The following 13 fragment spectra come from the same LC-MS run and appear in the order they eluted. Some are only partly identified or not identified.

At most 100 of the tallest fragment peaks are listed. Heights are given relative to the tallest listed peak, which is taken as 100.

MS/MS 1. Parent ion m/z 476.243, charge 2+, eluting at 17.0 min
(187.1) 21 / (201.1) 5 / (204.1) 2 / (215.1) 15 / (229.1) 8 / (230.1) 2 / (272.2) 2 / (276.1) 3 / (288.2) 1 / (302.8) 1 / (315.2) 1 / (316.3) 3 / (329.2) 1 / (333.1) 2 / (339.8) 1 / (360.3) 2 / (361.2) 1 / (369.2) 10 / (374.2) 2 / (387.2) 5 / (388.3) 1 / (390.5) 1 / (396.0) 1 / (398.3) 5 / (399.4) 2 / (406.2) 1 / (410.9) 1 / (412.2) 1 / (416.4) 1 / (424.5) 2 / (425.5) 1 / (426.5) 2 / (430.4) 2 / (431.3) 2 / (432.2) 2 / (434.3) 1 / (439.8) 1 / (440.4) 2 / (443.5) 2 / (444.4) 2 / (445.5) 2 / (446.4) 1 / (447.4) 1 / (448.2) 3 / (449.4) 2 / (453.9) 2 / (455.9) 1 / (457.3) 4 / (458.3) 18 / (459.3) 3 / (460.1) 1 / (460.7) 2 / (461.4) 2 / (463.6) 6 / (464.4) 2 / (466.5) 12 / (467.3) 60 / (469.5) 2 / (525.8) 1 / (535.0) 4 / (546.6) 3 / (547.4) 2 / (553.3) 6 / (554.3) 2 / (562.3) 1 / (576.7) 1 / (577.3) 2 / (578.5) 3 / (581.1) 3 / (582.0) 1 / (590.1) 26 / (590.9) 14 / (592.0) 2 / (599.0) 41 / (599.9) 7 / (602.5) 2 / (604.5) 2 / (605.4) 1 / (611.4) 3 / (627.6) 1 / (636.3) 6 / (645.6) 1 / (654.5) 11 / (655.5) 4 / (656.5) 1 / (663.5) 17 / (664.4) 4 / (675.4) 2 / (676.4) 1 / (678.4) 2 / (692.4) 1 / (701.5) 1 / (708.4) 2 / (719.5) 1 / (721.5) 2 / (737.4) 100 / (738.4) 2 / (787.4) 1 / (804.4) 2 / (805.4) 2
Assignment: TITTEMQK
Confidence: likely, 75%
Neutral mass: 950.471 Da
Annotated peaks: 187.1 (a2), 215.1 (b2), 316.3 (b3), 369.2 (y6^2), 467.3 (precursor-18^2), 636.3 (y5), 737.4 (y6), 738.4 (y6 iso1)

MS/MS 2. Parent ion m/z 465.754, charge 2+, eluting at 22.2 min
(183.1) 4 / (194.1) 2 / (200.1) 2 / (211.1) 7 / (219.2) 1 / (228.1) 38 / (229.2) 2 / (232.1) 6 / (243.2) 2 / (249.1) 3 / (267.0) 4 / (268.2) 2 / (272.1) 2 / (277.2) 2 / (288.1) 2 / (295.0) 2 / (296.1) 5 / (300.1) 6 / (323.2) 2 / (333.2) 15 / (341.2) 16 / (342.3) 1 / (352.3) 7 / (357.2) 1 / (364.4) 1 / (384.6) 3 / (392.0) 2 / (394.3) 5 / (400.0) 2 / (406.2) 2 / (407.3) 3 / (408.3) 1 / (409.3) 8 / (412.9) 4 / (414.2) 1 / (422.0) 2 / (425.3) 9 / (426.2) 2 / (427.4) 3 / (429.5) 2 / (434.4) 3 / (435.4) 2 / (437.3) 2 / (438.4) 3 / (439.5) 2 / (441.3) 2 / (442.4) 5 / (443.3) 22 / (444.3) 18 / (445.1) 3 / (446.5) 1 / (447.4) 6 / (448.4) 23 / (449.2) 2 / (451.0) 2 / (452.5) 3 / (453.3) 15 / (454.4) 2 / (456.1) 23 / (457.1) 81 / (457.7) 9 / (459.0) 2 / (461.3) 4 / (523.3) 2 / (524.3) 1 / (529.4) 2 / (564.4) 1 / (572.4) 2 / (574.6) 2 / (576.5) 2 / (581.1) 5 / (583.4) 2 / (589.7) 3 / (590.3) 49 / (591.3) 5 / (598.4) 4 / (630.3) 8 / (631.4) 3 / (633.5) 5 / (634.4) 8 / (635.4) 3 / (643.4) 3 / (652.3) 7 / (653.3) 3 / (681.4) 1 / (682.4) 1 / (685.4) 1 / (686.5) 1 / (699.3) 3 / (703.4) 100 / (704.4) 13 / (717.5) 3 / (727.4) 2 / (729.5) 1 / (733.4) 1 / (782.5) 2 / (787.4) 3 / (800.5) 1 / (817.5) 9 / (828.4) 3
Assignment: LNLEQTGR
Confidence: very likely, 95%
Modified residues: none
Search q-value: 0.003
Neutral mass: 929.493 Da
Annotated peaks: 200.1 (a2), 211.1 (b2-17), 228.1 (b2), 232.1 (y2), 333.2 (y3), 341.2 (b3), 409.3 (y7^2), 443.3 (y4-18), 453.3 (b4-17), 454.4 (b4-17 iso1), 457.1 (precursor-18^2), 461.3 (y4), 590.3 (y5), 591.3 (y5 iso1), 598.4 (b5), 699.3 (b6), 703.4 (y6), 704.4 (y6 iso1), 817.5 (y7)

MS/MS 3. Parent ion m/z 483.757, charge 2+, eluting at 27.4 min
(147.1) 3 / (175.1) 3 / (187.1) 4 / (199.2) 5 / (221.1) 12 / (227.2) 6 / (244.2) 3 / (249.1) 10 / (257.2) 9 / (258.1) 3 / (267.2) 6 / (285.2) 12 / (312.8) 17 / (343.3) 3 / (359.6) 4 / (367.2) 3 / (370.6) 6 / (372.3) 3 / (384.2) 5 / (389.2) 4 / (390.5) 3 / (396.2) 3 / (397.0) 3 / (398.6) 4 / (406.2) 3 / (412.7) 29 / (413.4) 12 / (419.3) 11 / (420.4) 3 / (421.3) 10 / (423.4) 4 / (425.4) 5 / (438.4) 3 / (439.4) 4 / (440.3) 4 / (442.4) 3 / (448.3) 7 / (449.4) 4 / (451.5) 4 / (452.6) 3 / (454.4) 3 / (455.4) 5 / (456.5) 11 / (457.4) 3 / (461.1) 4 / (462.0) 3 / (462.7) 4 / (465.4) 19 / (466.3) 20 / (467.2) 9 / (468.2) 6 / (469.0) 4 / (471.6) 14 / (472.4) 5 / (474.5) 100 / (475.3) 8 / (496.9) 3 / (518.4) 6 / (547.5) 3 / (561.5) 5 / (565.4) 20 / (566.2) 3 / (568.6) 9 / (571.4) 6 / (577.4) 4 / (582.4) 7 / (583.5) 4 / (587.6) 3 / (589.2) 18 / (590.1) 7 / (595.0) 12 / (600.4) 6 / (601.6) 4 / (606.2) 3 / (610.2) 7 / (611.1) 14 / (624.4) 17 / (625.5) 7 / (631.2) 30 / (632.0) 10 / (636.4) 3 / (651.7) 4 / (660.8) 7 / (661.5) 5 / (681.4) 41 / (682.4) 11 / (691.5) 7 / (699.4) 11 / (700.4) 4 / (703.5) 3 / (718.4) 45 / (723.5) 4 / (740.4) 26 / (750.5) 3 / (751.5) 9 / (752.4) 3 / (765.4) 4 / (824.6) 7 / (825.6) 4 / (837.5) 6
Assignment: TFFAQQPK
Confidence: toss-up, 40%
Neutral mass: 965.499 Da
Annotated peaks: 147.1 (y1), 221.1 (a2), 244.2 (y2), 249.1 (b2), 372.3 (y3), 396.2 (b3), 474.5 (precursor-18^2), 718.4 (y6)

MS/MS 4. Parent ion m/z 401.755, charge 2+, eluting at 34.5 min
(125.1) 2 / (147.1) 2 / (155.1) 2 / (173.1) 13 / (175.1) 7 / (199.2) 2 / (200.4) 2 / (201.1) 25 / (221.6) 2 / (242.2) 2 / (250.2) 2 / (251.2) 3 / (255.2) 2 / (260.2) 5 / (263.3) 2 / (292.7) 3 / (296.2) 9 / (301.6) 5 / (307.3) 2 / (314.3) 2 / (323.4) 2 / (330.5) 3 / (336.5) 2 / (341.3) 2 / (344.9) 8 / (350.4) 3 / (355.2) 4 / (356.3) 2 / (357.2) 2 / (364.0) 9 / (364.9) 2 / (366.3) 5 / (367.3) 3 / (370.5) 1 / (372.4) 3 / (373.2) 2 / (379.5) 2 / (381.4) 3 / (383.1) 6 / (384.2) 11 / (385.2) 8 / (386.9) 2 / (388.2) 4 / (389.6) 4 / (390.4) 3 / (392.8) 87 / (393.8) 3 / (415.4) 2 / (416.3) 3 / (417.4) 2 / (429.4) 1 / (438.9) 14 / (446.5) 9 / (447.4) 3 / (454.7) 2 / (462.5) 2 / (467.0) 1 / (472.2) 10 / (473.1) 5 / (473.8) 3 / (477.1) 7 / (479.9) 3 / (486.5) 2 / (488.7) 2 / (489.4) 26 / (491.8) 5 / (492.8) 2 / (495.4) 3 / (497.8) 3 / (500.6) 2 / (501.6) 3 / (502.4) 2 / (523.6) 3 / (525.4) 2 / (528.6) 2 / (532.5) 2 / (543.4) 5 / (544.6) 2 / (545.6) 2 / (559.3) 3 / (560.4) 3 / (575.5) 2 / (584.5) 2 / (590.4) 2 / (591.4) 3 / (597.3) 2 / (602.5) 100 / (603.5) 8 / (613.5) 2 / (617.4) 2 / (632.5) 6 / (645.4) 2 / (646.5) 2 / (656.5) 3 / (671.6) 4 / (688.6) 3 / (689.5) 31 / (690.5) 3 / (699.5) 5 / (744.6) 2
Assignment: LSLTQLK
Confidence: very likely, 90%
Modified residues: none
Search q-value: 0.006
Neutral mass: 801.495 Da
Annotated peaks: 147.1 (y1), 173.1 (a2), 201.1 (b2), 260.2 (y2), 296.2 (b3-18), 392.8 (precursor-18^2), 489.4 (y4), 543.4 (b5), 584.5 (y5-18), 602.5 (y5), 603.5 (y5 iso1), 656.5 (b6), 689.5 (y6), 690.5 (y6 iso1)

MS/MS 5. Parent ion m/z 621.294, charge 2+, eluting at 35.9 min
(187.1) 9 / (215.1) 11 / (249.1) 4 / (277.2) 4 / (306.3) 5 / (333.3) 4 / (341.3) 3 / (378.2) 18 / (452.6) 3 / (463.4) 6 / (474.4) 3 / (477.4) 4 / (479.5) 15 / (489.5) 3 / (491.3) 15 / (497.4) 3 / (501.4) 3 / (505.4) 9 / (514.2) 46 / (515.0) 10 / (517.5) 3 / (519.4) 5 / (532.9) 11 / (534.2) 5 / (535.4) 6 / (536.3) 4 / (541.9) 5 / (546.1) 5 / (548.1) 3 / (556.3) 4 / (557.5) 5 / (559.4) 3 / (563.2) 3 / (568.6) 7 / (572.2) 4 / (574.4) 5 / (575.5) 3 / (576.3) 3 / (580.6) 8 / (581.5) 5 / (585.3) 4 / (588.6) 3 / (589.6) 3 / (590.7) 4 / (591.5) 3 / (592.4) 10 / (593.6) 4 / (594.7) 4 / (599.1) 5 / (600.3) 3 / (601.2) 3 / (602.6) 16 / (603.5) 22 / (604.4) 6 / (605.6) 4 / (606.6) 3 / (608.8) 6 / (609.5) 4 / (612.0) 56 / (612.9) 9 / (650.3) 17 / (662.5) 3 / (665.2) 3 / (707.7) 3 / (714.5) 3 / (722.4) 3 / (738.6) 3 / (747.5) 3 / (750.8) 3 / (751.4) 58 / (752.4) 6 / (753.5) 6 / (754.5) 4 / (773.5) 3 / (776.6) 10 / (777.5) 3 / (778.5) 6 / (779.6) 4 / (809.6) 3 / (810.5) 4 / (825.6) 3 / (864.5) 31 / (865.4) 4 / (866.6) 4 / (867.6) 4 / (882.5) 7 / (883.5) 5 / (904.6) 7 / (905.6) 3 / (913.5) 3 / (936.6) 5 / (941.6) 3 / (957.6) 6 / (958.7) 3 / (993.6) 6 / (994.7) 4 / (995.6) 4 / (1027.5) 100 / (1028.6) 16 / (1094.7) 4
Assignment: TIYITDNDMR
Confidence: very likely, 85%
Modified residues: none
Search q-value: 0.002
Neutral mass: 1240.573 Da
Annotated peaks: 187.1 (a2), 215.1 (b2), 306.3 (y2), 378.2 (b3), 463.4 (a4), 491.3 (b4), 505.4 (y8-18^2), 514.2 (y8^2), 535.4 (y4), 574.4 (b5-18), 592.4 (b5), 593.6 (b5 iso1), 612.0 (precursor-18^2), 650.3 (y5), 751.4 (y6), 752.4 (y6 iso1), 864.5 (y7), 865.4 (y7 iso1), 936.6 (b8), 1027.5 (y8), 1028.6 (y8 iso1)

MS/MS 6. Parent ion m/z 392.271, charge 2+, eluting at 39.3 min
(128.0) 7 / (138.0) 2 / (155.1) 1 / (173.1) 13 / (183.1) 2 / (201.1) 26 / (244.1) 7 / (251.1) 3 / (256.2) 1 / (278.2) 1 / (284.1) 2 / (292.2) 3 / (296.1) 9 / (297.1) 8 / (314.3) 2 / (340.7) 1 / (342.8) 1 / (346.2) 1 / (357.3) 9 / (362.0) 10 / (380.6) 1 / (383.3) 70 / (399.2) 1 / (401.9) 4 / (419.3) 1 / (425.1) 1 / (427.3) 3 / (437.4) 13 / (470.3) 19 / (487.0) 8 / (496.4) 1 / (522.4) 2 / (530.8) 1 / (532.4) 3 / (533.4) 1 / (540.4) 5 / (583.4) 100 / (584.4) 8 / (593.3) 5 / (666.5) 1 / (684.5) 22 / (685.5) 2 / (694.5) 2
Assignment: VTLLLPK
Confidence: very likely, 85%
Modified residues: none
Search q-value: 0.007
Neutral mass: 782.527 Da
Annotated peaks: 173.1 (a2), 201.1 (b2), 244.1 (y2), 292.2 (y5^2), 296.1 (b3-18), 357.3 (y3), 383.3 (precursor-18^2), 427.3 (b4), 470.3 (y4), 522.4 (b5-18), 540.4 (b5), 583.4 (y5), 584.4 (y5 iso1), 684.5 (y6), 685.5 (y6 iso1)

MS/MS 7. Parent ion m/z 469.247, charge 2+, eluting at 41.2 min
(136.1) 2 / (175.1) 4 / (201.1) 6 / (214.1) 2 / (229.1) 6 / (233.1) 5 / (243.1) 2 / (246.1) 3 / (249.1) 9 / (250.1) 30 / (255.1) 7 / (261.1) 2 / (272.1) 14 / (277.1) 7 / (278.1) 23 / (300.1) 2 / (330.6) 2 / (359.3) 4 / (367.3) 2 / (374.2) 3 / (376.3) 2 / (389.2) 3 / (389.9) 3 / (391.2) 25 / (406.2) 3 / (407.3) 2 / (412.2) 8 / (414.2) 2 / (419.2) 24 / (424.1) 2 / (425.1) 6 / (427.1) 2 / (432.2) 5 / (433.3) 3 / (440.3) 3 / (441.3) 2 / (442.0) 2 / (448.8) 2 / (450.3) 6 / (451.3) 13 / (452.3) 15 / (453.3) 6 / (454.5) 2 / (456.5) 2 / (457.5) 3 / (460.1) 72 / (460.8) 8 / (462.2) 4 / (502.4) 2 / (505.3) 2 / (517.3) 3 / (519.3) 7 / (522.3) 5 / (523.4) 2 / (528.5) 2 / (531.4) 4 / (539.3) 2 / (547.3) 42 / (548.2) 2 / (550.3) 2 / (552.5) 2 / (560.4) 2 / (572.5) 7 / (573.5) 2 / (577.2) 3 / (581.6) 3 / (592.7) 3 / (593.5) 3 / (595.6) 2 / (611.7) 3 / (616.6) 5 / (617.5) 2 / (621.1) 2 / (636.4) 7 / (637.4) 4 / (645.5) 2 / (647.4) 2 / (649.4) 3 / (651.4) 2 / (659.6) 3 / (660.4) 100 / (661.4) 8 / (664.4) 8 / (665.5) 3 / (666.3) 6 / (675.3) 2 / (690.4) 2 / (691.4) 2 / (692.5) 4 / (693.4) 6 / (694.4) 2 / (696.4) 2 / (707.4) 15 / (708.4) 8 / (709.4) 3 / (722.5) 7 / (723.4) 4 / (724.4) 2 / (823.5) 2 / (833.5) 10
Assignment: unidentified
Neutral mass: 936.479 Da

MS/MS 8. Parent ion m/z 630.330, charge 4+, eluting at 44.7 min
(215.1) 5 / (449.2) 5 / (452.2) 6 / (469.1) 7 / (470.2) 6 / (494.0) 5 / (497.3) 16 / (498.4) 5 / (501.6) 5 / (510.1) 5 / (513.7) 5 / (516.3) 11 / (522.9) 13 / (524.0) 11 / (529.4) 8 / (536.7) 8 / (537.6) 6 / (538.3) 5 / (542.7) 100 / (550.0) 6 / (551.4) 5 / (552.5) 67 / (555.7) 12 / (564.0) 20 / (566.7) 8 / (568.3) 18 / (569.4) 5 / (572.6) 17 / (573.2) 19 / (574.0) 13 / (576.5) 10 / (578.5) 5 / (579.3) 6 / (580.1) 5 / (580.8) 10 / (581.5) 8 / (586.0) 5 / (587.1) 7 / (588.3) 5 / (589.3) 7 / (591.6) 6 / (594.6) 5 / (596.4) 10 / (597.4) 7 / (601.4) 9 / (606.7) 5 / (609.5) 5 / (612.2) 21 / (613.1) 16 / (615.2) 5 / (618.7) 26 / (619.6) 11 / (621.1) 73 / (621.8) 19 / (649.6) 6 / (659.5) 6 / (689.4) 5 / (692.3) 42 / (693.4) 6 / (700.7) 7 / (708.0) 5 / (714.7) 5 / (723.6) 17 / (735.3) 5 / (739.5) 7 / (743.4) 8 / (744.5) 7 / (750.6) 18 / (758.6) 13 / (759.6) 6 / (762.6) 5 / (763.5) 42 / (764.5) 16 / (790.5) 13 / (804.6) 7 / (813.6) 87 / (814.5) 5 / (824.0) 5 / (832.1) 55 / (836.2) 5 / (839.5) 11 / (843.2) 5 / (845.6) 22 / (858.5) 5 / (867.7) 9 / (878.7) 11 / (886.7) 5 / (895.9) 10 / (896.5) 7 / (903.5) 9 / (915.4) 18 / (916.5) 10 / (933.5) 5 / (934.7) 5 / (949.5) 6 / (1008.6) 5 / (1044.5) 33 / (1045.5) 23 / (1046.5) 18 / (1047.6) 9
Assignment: not identified
Neutral mass: 2517.291 Da

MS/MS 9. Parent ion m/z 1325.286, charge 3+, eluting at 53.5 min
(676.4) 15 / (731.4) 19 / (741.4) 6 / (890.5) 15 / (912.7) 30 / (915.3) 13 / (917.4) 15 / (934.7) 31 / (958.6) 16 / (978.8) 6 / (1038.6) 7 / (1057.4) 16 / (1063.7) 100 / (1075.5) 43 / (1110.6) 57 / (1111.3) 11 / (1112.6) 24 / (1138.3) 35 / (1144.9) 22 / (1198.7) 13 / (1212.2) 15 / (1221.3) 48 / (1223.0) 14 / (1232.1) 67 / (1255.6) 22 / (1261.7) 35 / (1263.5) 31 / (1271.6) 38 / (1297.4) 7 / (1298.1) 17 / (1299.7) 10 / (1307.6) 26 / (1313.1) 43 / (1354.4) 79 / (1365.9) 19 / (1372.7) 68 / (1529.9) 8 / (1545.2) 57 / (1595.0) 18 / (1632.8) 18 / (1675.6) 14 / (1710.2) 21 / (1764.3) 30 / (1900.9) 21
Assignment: unassigned
Neutral mass: 3972.836 Da

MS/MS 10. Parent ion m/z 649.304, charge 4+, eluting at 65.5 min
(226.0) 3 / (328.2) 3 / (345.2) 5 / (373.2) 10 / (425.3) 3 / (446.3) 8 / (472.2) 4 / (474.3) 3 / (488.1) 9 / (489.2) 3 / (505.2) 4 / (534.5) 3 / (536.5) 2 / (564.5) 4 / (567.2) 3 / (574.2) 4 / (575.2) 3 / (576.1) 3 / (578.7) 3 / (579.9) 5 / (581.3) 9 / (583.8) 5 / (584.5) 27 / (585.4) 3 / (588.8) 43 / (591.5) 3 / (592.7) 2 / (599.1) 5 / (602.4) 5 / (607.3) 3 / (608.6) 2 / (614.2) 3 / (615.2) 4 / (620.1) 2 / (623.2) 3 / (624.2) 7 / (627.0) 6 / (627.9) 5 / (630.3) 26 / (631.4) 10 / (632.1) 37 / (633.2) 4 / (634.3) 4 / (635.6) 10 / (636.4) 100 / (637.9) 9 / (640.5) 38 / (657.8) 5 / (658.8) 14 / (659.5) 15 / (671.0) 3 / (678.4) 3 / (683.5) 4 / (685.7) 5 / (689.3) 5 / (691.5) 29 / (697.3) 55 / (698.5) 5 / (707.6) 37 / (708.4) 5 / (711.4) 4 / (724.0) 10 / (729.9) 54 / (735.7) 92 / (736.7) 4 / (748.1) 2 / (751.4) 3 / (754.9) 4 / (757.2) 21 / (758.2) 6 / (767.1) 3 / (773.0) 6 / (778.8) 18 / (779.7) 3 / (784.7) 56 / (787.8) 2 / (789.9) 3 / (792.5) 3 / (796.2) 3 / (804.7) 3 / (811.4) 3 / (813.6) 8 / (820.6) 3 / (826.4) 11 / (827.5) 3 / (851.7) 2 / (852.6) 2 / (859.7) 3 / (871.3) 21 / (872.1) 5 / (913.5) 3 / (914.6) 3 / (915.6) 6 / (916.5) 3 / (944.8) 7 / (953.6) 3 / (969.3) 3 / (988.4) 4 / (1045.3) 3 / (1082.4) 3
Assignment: ENFDNSFDLVVFGHSHTPFQEK
Confidence: very likely, 95%
Modified residues: none
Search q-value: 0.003
Neutral mass: 2593.187 Da
Annotated peaks: 373.2 (b3-18), 488.1 (b4-18), 581.3 (y15^3), 584.5 (y10^2), 620.1 (b5), 630.3 (y5-18 or y16^3), 632.1 (b11-18^2), 640.5 (b11^2), 697.3 (y18^3), 707.6 (y12^2), 735.7 (y19^3), 757.2 (y13^2), 784.7 (y20^3), 826.4 (a7), 871.3 (y15^2), 969.3 (b8), 1082.4 (b9)

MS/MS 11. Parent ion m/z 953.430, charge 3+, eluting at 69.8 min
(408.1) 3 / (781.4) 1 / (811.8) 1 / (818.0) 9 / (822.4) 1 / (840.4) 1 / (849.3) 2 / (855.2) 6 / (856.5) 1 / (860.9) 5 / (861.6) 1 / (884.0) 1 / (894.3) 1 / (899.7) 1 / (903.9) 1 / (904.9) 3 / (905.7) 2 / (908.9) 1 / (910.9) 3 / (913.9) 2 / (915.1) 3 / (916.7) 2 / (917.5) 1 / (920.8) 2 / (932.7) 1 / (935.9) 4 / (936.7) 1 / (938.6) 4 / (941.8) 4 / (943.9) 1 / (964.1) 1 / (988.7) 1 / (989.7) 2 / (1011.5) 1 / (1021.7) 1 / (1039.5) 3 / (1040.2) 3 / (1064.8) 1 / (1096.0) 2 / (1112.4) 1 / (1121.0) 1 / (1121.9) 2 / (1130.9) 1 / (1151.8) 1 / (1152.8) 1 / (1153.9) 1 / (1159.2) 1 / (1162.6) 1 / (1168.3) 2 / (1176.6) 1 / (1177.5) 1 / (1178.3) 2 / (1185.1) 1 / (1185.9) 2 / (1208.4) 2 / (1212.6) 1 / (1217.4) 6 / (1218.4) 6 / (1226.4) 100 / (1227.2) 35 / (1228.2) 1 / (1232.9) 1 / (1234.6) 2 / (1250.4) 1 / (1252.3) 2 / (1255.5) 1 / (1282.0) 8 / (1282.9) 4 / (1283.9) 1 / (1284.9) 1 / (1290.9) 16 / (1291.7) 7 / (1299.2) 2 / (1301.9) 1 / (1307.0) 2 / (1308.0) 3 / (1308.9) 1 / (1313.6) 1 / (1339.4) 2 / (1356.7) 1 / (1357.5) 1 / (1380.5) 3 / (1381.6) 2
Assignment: unassigned
Neutral mass: 2857.268 Da

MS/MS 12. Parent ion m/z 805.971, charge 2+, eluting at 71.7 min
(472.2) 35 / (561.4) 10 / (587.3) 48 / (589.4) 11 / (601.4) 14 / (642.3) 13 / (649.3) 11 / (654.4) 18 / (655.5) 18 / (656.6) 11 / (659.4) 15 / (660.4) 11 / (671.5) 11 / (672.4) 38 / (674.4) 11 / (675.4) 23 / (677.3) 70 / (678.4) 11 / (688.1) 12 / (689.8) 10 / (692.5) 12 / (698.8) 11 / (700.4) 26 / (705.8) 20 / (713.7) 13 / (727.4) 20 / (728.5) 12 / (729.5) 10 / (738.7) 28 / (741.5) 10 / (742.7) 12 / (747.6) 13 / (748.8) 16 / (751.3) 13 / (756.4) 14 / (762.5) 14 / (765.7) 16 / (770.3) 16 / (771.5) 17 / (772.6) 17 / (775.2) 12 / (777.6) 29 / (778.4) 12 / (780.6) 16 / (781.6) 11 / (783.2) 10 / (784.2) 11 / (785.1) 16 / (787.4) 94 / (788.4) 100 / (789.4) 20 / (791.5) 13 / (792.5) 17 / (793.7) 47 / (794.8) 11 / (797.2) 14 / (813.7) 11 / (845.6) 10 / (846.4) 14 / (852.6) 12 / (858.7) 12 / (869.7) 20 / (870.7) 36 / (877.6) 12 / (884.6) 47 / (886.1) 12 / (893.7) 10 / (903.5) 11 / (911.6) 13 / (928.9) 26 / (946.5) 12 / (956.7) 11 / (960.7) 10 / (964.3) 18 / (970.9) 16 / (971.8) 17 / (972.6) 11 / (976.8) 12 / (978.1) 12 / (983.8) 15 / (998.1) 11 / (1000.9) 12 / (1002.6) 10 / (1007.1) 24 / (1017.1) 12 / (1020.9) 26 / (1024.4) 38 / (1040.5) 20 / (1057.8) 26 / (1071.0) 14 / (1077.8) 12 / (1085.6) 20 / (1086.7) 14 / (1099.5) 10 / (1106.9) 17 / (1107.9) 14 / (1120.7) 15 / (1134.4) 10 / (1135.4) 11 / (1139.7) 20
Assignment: no peptide assigned
Neutral mass: 1609.927 Da

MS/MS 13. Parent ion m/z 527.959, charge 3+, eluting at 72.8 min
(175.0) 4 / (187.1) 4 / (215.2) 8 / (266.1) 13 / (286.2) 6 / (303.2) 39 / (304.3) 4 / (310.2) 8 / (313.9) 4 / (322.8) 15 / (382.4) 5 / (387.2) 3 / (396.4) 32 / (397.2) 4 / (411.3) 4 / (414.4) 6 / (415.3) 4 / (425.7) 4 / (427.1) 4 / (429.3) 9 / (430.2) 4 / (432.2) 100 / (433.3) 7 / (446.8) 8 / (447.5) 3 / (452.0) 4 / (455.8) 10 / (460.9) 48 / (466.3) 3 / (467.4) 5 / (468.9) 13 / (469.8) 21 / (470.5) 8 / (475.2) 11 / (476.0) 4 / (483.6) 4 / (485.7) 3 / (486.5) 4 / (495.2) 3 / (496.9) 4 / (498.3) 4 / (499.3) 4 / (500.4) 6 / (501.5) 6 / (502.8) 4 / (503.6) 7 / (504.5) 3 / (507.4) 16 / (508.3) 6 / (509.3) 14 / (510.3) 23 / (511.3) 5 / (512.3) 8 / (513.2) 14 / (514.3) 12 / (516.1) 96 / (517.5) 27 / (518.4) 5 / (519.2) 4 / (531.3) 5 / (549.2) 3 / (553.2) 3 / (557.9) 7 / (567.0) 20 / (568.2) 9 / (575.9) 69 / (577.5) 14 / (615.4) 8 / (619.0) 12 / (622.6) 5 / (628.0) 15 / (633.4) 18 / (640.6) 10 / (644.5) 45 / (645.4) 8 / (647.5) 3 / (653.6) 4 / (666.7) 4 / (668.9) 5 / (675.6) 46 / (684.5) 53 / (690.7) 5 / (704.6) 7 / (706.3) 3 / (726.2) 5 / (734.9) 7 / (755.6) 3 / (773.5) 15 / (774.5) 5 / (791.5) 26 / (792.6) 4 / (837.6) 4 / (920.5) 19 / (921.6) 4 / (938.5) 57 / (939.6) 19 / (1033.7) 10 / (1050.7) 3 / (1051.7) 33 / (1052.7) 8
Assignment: AVLLDYINTFEKR
Confidence: toss-up, 50%
Neutral mass: 1580.855 Da
Annotated peaks: 175.0 (y1), 266.1 (b3-18), 303.2 (y2), 432.2 (y3), 433.3 (y3 iso1), 512.3 (b5), 567.0 (b10-18^2), 575.9 (b10^2), 640.6 (b11^2), 675.6 (b6)

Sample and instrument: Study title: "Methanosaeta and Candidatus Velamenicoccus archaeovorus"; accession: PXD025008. The peptides result from digestion with trypsin. Spectra from LTQ Orbitrap Velos, fragmentation method CID. Fragment m/z values are accurate only to about 0.5.